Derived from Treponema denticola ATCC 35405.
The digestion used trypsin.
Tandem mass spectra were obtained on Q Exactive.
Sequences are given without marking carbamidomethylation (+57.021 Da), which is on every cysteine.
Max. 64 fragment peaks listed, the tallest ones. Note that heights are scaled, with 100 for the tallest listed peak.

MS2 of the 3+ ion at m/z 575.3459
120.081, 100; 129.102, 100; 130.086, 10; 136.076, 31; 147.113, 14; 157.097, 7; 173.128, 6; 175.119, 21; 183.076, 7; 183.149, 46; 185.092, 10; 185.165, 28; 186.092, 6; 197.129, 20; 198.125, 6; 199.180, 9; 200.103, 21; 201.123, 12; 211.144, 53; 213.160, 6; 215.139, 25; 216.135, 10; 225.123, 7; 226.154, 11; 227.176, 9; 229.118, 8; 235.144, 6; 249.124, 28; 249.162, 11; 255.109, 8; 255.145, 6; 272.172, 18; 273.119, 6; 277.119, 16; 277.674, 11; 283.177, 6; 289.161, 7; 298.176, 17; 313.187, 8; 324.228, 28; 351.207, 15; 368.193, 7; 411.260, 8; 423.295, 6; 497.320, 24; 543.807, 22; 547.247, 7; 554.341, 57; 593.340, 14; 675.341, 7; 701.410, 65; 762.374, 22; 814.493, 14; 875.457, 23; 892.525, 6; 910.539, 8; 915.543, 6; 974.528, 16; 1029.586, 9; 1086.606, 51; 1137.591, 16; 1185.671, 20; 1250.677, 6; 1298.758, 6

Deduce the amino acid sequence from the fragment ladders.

The neutral mass calculated from the precursor m/z 575.3459 and charge 3+ is 1723.016 Da.

y-ion ladder, read starting at the C-terminus, from H2O plus a proton (19.018):
y1 175.119: +156.101 = R
y2 272.172: +97.053 = P
y4 497.320: +225.148 = a gap that may be K + P (this step gives no order)
y5 554.341: +57.021 = G
y6 701.410: +147.069 = F
y7 814.493: +113.083 = L/I
y8 915.543: +101.050 = T
y? 1029.586: +114.043 = a gap consistent with N, or G + G
y? 1086.606: +57.020 = G
y? 1185.671: +99.065 = V
y? 1298.758: +113.087 = L/I
Difference between MH+ and the last y ion: 425.27 = an unresolved gap

From the N-terminus, the b series, with one proton (1.007) as its origin:
b2 216.135: +215.128 = a gap that may be K + S (this step gives no order)
b3 313.187: +97.052 = P
b? 910.539: +597.352 = an unresolved gap

Joining the ladders at b 313.187 and y 1298.758: 113.09 = L/I

So far the sequence reads (215.128 Da)PLLVG(114.043 Da)TLFG(225.148 Da)PR, with masses in place of the unread parts. L is written for L/I.

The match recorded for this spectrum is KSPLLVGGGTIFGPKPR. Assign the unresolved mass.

- KS: calculated 215.127, observed 215.128
- GG: calculated 114.043, observed 114.043
- PK: calculated 225.148, observed 225.148
Total: 1723.014 Da calculated, 1723.016 Da from the precursor.

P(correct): 0.99
Peaks accounted for: 120.081 (immonium F); 157.097 (b3++); 175.119 (y1); 183.149 (int. PL-CO); 185.092 (int. SP); 185.165 (int. LV-CO); 197.129 (int. TI-H2O); 198.125 (b2-H2O); 199.180 (int. LL-CO); 211.144 (int. PL); 213.160 (int. LV); 215.139 (int. TI); 216.135 (b2); 226.154 (int. PK); 227.176 (int. LL); 249.162 (y4++); 255.145 (y2-NH3); 272.172 (y2); 273.119 (int. GGGT); 277.674 (y5++); 283.177 (int. GPK); 298.176 (int. SPL); 313.187 (b3); 324.228 (int. PLL); 351.207 (y6++); 411.260 (int. SPLL); 423.295 (int. PLLV); 497.320 (y4); 543.807 (y11++); 554.341 (y5); 593.340 (y12++); 701.410 (y6); 814.493 (y7); 892.525 (b10-H2O); 910.539 (b10); 915.543 (y8); 1029.586 (y10); 1086.606 (y11); 1185.671 (y12); 1298.758 (y13)
Probable co-eluting peptide: FEAQIYVLSKEEGGR (3+, m/z 575.97): 277.119 (b2); 289.161 (y3); 547.247 (y5); 675.341 (y6); 762.374 (y7); 875.457 (y8); 974.528 (y9); 1137.591 (y10); 1250.677 (y11)